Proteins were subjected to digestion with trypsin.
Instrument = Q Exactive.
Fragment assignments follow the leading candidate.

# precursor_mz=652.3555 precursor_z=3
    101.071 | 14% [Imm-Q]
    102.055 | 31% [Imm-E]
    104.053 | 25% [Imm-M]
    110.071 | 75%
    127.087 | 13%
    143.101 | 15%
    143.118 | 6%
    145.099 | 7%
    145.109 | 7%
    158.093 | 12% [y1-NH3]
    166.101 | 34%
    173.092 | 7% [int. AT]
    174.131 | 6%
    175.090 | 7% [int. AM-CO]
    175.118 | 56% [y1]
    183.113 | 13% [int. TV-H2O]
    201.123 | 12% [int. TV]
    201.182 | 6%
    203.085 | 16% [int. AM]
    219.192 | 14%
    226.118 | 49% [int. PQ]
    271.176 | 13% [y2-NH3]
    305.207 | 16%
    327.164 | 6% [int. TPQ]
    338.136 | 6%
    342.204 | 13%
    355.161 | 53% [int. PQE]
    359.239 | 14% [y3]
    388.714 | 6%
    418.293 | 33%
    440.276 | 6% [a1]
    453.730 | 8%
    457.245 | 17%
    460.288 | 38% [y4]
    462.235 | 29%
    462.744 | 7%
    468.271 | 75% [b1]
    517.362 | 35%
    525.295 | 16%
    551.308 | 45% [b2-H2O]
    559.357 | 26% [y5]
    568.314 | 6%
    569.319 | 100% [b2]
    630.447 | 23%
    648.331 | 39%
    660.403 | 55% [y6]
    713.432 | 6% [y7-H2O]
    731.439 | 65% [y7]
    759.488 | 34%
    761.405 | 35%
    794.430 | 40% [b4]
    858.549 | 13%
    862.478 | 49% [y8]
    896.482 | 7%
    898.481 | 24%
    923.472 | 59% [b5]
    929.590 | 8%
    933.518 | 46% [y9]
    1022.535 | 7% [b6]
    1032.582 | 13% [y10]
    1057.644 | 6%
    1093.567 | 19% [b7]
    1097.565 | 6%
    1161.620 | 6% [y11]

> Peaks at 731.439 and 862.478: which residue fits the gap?
They sit 131.039 apart, and that matches methionine (M) (residue mass 131.040).

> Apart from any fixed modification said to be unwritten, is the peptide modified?
Yes. Reportable: an iTRAQ 8-plex tag on the N-terminus.

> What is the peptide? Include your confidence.
(itraq8)-YTPQEVAMATVTALR
Posterior probability: 99%
Probably co-isolated: (itraq8)-LVLEVAQHLGESTVR, charge 3, m/z 652.38; its peaks: b2 517.362, b3 630.447, y6 648.331, b4 759.488, b6 929.590, b7 1057.644, y10 1097.565